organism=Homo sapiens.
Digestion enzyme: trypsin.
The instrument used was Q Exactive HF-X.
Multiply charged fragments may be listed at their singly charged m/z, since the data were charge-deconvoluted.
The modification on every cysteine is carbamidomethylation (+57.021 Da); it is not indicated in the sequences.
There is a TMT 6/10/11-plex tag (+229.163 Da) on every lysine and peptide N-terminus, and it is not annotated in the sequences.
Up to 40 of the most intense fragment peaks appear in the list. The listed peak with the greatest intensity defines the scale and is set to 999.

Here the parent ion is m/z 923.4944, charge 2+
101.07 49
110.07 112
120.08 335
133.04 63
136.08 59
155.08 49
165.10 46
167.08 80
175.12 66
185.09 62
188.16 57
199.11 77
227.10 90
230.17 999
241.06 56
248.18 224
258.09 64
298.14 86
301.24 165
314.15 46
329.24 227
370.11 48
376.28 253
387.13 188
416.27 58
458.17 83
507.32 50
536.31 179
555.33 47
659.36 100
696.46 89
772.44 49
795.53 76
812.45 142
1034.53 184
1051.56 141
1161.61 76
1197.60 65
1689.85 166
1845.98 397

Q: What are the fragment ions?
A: {"y1 +K": 376.28, "y2 +C": 536.31, "y4 +YI": 812.45, "b1 +V": 329.24, "b2 +S": 416.27, "b5 +GGE": 659.36, "b6 +L": 772.44, "b8 +FD": 1034.53, "b9 +Y": 1197.60, "a1": 301.24, "precursor": 1845.98, "immonium F": 120.08, "immonium C(cam)": 133.04, "immonium Y": 136.08, "intact tag": 230.17}

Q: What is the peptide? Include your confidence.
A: VSGGELFDYICK - 0.99

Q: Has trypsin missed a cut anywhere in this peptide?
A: It has none.

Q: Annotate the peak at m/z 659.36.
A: The peak at m/z 659.36 belongs to b5, i.e. the first 5 residues (VSGGE), charge 1+.

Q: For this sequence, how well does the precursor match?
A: A theoretical m/z of 923.4947 puts the error at -0.3 ppm.